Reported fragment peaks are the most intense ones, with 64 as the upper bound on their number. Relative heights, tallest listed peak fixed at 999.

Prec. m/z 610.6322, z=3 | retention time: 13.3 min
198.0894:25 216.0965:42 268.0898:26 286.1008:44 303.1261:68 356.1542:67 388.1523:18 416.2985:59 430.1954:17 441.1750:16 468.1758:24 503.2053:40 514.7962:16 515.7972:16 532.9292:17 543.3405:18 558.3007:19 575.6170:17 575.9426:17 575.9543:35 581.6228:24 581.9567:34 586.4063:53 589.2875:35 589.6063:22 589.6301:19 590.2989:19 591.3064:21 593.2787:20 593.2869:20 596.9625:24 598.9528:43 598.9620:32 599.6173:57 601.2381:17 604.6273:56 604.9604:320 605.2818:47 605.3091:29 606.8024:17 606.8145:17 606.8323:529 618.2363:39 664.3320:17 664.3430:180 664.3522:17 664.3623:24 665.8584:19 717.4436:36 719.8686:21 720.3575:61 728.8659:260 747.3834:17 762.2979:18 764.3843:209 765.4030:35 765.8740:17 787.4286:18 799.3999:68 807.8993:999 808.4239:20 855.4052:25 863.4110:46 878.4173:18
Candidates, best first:
- SQSAEDPSSSHMGIKIR (prob. 99%)
Formula: C74H124N24O28S | Theoretical neutral mass: 1828.8738 Da | Mass error: +0.6 ppm | Bond coverage: 11 of 16 | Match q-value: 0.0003 | Protein's organism: Mus musculus | Order not shown by the fragments: S9-H11, G13-I14, K15-R17
What each peak is: 416.2985 (y3); 586.4063 (y5); 717.4436 (y6); 514.7962 (y9^2); 558.3007 (y10^2); 606.8323 (y11^2); 664.3430 (y12^2); 728.8659 (y13^2); 764.3843 (y14^2); 807.8993 (y15^2); 581.6228 (y16^3); 216.0965 (b2); 303.1261 (b3); 503.2053 (b5); 618.2363 (b6); 719.8686 (y13-H2O^2); 720.3575 (y13-NH3^2); 799.3999 (y15-NH3^2); 863.4110 (y16-NH3^2); 198.0894 (b2-H2O); 286.1008 (b3-NH3); 356.1542 (b4-H2O); 604.6273 (parent-H2O^3); 604.9604 (parent-NH3^3); 581.9567 (y16^3 iso1)

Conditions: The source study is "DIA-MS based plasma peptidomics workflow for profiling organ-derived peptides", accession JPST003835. Material from Mus musculus was analysed. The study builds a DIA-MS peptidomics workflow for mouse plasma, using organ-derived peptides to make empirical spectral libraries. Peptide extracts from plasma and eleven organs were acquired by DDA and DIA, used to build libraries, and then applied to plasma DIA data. Experimental condition: material: muscle; extract: endogenous peptide extract. Which protease was used? None; the peptides were measured undigested. Source instrument: timsTOF HT.